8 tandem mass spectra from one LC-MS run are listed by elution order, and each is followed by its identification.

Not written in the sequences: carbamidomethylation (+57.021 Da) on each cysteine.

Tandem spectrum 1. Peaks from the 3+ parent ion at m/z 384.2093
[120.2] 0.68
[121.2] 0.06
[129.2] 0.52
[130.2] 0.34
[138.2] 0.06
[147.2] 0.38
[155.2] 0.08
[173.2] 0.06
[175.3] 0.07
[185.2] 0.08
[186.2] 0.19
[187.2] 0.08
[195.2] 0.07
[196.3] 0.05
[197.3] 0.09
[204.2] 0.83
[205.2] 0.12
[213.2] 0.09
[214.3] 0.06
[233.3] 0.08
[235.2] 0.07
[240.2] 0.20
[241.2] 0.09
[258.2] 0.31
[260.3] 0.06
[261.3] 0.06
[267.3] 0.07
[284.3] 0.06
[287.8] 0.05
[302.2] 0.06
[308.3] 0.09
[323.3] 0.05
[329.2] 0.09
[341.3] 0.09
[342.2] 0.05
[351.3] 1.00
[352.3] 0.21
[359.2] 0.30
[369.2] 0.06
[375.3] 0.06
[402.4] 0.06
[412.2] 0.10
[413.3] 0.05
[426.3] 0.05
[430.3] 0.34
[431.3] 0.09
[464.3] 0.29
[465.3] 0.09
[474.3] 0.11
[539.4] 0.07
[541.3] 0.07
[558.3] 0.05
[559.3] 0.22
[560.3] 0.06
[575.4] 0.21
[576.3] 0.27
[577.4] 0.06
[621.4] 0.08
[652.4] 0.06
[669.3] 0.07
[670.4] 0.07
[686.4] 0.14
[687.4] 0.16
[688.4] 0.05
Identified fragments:
147.2: y1
204.2: y2
351.3: y3
464.3: y4
258.2: b2
359.2: b3
430.3: b4
559.3: b5
687.4: b6
474.3: b8^2
129.2: y1-18
186.2: y2-18
575.4: y5-17
240.2: b2-18
341.3: b3-18
412.2: b4-18
541.3: b5-18
669.3: b6-18
120.2: imm F
352.3: y3 iso1
431.3: b4 iso1
465.3: y4 iso1
560.3: b5 iso1
688.4: b6 iso1
Peptide candidates:
  KETAEQIFGK (confident)
Calculated monoisotopic mass: 1149.6030 Da
Explained intensity: 67%
Residues whose order the peaks leave open: K1-E2

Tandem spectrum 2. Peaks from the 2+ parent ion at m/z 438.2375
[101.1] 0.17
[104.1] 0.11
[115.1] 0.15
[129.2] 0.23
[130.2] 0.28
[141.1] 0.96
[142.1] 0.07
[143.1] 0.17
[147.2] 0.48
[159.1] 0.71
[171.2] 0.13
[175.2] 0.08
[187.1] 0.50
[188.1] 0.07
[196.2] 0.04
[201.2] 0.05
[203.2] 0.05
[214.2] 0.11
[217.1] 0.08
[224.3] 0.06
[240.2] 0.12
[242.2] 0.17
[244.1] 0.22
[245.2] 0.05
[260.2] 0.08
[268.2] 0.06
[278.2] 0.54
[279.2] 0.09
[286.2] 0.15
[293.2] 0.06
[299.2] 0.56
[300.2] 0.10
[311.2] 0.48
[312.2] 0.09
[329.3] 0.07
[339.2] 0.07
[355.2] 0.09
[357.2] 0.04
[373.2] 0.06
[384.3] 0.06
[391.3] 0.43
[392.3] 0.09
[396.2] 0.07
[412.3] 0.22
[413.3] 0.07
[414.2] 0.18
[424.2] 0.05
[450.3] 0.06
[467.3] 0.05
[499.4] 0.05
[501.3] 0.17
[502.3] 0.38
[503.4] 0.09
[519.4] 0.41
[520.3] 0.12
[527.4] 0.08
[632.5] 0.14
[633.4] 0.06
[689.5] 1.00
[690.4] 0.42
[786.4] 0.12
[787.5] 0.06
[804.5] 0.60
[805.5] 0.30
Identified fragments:
147.2: y1
278.2: y2
391.3: y3
519.4: y4
632.5: y5
689.5: y6
804.5: y7
187.1: b2
244.1: b3
357.2: b4
129.2: y1-18
130.2: y1-17
373.2: y3-18
501.3: y4-18
786.4: y7-18
339.2: b4-18
467.3: b5-18
159.1: a2
329.3: a4
260.2: y2-18 or y4^2
104.1: imm M
392.3: y3 iso1
520.3: y4 iso1
633.4: y5 iso1
690.4: y6 iso1
805.5: y7 iso1
Peptide candidates:
  ADGLQIMK (confident)
Calculated monoisotopic mass: 874.4582 Da
Explained intensity: 57%
Residues whose order the peaks leave open: none

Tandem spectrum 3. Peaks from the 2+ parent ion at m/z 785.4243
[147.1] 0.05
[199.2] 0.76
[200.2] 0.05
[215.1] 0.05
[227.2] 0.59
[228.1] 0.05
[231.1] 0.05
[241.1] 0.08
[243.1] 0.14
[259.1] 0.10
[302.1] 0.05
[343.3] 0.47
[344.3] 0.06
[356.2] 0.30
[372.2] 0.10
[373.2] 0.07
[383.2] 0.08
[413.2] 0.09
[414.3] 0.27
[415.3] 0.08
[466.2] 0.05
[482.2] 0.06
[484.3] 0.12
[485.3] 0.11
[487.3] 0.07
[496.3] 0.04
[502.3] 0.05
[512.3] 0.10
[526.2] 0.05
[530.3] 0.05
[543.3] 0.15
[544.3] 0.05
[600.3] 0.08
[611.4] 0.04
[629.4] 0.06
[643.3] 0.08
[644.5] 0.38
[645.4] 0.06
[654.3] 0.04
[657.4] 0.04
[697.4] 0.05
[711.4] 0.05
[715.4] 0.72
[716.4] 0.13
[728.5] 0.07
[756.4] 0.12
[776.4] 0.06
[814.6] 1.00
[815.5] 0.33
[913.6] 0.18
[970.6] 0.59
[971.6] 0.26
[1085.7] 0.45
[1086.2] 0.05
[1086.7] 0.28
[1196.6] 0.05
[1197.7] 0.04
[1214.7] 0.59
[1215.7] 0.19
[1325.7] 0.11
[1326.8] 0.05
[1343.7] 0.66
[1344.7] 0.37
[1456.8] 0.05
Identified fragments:
147.1: y1
343.3: y3
414.3: y4
543.3: y5
644.5: y6
715.4: y7
814.6: y8
913.6: y9
970.6: y10
1085.7: y11
1214.7: y12
1343.7: y13
1456.8: y14
227.2: b2
356.2: b3
485.3: b4
600.3: b5
657.4: b6
756.4: b7
526.2: y5-17
697.4: y7-18
1196.6: y12-18
1325.7: y13-18
199.2: a2
629.4: a6
728.5: a7
776.4: parent-18^2
415.3: y4 iso1
544.3: y5 iso1
645.4: y6 iso1
716.4: y7 iso1
815.5: y8 iso1
971.6: y10 iso1
1215.7: y12 iso1
1344.7: y13 iso1
Peptide candidates:
  LLEEDGVVATEAPVK (confident)
Calculated monoisotopic mass: 1568.8298 Da
Explained intensity: 82%
Residues whose order the peaks leave open: P13-V14

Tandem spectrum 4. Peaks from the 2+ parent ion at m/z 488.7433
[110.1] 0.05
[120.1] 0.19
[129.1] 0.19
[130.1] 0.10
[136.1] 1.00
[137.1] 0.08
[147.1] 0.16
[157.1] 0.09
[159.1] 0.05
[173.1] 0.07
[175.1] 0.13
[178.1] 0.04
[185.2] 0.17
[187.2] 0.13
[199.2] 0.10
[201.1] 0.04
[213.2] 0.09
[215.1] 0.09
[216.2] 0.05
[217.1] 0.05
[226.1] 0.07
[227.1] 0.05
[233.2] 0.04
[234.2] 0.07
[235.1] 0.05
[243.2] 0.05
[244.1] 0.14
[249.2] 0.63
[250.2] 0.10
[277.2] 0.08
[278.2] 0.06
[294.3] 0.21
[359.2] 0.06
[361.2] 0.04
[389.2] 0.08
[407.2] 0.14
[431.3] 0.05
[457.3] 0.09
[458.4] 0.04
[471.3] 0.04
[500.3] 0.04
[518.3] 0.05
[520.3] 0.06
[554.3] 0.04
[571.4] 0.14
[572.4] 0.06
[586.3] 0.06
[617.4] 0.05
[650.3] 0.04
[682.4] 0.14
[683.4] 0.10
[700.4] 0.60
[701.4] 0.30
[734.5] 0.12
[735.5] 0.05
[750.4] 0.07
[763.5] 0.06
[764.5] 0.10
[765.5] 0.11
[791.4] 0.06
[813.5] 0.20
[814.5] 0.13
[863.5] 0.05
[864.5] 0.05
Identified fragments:
147.1: y1
294.3: y2
457.3: y3
571.4: y4
700.4: y5
813.5: y6
277.2: b2
520.3: b4
129.1: y1-18
554.3: y4-17
682.4: y5-18
249.2: a2
120.1: imm F
572.4: y4 iso1
701.4: y5 iso1
814.5: y6 iso1
Peptide candidates:
  YIENYFK (confident)
Calculated monoisotopic mass: 975.4702 Da
Explained intensity: 42%
Residues whose order the peaks leave open: none

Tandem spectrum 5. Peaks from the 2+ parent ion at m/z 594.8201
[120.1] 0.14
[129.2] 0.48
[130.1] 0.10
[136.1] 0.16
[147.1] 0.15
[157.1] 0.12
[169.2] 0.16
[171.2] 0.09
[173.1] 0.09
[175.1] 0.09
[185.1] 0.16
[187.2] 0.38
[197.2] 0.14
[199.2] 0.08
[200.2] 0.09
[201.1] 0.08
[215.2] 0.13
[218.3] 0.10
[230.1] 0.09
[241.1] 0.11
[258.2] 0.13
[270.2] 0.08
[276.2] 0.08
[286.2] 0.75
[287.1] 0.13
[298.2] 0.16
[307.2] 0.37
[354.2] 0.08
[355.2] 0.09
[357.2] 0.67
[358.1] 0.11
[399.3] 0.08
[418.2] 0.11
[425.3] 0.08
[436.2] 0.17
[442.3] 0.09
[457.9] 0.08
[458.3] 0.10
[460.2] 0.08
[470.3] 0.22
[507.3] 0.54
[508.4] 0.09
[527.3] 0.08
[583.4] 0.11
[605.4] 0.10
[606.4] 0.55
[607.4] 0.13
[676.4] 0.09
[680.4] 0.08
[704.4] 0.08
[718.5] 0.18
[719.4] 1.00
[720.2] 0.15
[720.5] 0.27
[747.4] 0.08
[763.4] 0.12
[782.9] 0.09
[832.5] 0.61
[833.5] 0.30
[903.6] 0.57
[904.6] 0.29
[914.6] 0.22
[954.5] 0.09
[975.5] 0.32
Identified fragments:
147.1: y1
307.2: y2
436.2: y3
507.3: y4
606.4: y5
719.4: y6
832.5: y7
903.6: y8
173.1: b2
286.2: b3
357.2: b4
470.3: b5
583.4: b6
129.2: y1-18
418.2: y3-18
258.2: a3
442.3: a5
358.1: b4 iso1
508.4: y4 iso1
607.4: y5 iso1
833.5: y7 iso1
904.6: y8 iso1
Peptide candidates:
  DGLAILVAECK (confident)
Calculated monoisotopic mass: 1187.6220 Da
Explained intensity: 59%
Residues whose order the peaks leave open: D1-G2

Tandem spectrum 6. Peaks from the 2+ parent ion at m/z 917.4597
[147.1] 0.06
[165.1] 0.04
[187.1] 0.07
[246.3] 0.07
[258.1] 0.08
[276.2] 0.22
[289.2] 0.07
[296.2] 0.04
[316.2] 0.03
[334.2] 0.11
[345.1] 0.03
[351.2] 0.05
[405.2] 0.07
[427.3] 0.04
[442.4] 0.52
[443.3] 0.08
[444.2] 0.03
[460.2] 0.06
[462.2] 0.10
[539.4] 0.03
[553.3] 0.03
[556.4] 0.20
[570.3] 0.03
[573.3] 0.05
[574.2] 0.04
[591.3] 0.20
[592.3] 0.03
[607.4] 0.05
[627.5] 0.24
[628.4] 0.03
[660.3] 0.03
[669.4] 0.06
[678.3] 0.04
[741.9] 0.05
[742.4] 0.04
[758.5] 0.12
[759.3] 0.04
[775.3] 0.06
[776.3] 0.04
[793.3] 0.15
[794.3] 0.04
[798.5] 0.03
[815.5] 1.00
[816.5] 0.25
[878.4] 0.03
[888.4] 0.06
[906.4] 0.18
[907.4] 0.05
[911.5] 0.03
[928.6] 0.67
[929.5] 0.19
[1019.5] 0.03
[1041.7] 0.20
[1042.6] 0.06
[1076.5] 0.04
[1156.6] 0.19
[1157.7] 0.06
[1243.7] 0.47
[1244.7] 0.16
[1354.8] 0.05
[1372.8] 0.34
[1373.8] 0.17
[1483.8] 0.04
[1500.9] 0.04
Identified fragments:
147.1: y1
246.3: y2
345.1: y3
442.4: y4
556.4: y5
627.5: y6
758.5: y7
815.5: y8
928.6: y9
1041.7: y10
1156.6: y11
1243.7: y12
1372.8: y13
1500.9: y14
187.1: b2
334.2: b3
462.2: b4
591.3: b5
678.3: b6
793.3: b7
906.4: b8
1019.5: b9
1076.5: b10
539.4: y5-17
798.5: y8-17
911.5: y9-17
1354.8: y13-18
1483.8: y14-17
741.9: y14-18^2
316.2: b3-18
573.3: b5-18
660.3: b6-18
775.3: b7-18
888.4: b8-18
878.4: a8
443.3: y4 iso1
592.3: b5 iso1
628.4: y6 iso1
759.3: y7 iso1
794.3: b7 iso1
816.5: y8 iso1
907.4: b8 iso1
929.5: y9 iso1
1042.6: y10 iso1
1157.7: y11 iso1
1244.7: y12 iso1
1373.8: y13 iso1
Peptide candidates:
  DAFQESDIIGMANPVVK (confident)
Calculated monoisotopic mass: 1832.8978 Da
Explained intensity: 87%
Residues whose order the peaks leave open: D1-A2

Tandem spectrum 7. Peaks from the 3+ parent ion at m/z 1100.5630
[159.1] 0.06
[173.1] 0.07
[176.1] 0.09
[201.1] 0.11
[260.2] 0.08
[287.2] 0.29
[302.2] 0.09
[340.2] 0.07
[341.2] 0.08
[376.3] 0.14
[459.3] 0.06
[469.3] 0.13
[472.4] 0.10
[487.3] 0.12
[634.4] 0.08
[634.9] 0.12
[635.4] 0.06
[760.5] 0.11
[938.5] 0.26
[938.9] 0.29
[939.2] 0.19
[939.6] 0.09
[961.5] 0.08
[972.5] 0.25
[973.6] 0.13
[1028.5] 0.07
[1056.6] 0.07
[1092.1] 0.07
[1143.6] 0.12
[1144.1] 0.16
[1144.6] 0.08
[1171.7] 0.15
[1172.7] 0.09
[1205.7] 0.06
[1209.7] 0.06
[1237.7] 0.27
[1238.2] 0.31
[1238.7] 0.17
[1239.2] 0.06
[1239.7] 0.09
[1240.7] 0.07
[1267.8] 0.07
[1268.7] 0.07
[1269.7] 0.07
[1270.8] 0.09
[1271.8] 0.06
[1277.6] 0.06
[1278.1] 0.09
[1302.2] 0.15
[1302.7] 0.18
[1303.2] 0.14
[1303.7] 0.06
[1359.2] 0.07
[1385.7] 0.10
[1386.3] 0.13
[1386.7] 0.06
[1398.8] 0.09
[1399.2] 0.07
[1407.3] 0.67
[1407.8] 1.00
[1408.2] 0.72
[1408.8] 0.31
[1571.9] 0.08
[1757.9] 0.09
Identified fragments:
260.2: y2
472.4: y4
760.5: y7
972.5: y9
1171.7: y11
1270.8: y12
1571.9: y15
1757.9: y17
1143.6: y22^2
1237.7: y24^2
1302.2: y25^2
1407.3: y27^2
938.9: y27^3
201.1: b2
302.2: b3
487.3: b5
341.2: b4-18
469.3: b5-18
173.1: a2
459.3: a5
973.6: y9 iso1
1172.7: y11 iso1
1271.8: y12 iso1
Peptide candidates:
  SITGQPLEGMSTNLISVTEAVAKPDSSNPDLK (probable)
Calculated monoisotopic mass: 3298.6603 Da
Explained intensity: 36%
Residues whose order the peaks leave open: S1-I2, G4-Q5, P6-L7, G9-M10, S11-I15, S16-V17, T18-A20, A22-K23, P24-D25, S26-N28, P29-D30, L31-K32

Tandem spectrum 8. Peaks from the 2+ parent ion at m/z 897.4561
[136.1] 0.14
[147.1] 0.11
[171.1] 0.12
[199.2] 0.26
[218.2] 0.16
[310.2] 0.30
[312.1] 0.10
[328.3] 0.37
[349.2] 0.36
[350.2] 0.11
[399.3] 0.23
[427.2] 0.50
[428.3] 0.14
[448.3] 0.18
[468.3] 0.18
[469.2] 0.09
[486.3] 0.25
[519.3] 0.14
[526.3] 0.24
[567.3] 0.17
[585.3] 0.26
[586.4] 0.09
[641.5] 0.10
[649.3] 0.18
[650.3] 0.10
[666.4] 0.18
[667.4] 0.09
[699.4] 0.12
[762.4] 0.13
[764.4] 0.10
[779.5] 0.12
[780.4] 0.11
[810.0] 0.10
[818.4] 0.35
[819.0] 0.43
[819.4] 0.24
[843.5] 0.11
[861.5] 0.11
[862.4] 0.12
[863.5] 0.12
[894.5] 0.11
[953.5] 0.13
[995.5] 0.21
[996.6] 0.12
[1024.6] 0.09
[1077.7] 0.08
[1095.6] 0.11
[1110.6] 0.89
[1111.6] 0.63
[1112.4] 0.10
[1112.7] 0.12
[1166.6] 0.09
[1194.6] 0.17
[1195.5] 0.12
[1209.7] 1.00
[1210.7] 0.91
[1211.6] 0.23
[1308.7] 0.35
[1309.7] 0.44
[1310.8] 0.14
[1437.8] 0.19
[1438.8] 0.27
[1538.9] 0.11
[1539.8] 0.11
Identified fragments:
147.1: y1
218.2: y2
349.2: y3
448.3: y4
519.3: y5
779.5: y7
894.5: y8
995.5: y9
1110.6: y10
1209.7: y11
1308.7: y12
1437.8: y13
1538.9: y14
818.4: y15^2
486.3: b5
585.3: b6
649.3: y6-17
762.4: y7-17
468.3: b5-18
567.3: b6-18
666.4: y6 or b7-18
350.2: y3 iso1
586.4: b6 iso1
650.3: y6-17 iso1
996.6: y9 iso1
1111.6: y10 iso1
1210.7: y11 iso1
1539.8: y14 iso1
Peptide candidates:
  ASPTEVVDTDLFAVMAK (confident)
Calculated monoisotopic mass: 1792.8917 Da
Explained intensity: 55%
Residues whose order the peaks leave open: A1-S2, L11-F12

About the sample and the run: In terms of species, the sample is from Nitrosopumilus maritimus SCM1. Conditions of this sample: strain: SCM1; material: whole cells; medium: trace metal clean medium with 1 mM ammonia. Enzymatic digestion was performed using trypsin. MS used: Orbitrap Fusion. Fragments were measured at unit resolution, so match them within 0.5 m/z.